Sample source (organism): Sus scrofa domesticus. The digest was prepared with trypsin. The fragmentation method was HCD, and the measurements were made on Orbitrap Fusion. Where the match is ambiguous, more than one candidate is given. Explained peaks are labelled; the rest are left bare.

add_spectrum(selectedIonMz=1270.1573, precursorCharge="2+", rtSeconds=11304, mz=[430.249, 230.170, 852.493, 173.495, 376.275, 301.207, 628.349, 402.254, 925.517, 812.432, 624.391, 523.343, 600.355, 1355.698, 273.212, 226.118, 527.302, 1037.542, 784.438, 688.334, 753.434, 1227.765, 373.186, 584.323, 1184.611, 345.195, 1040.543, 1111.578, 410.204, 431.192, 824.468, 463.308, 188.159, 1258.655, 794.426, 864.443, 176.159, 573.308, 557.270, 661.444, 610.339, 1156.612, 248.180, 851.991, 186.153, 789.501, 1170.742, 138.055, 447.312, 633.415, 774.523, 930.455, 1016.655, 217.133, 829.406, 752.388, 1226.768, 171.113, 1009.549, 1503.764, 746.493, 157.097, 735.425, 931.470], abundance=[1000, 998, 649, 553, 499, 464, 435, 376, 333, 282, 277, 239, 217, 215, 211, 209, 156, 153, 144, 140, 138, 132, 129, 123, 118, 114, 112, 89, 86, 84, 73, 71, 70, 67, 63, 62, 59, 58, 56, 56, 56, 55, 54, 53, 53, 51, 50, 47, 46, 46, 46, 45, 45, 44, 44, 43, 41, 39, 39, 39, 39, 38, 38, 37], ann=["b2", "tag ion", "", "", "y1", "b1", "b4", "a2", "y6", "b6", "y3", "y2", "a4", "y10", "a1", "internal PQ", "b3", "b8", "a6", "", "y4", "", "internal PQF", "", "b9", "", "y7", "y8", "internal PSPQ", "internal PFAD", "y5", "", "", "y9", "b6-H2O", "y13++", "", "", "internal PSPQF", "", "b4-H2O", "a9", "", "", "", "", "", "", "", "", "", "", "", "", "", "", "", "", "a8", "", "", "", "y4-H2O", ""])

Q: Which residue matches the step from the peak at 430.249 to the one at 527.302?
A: The gap amounts to 97.053; the matching residue is proline (P) at residue mass 97.053.

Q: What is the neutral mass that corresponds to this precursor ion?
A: The calculation (m/z − 1.00728) × 2 returns 2538.300 Da.

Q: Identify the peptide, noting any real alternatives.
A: {"[TMT6plex]-AEPTPSPQFPFADTAETFK[TMT6plex]": "high"}

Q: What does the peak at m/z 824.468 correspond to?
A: The peak at m/z 824.468 comes from y5, that is, the last 5 residues (AETFK), charge 1+.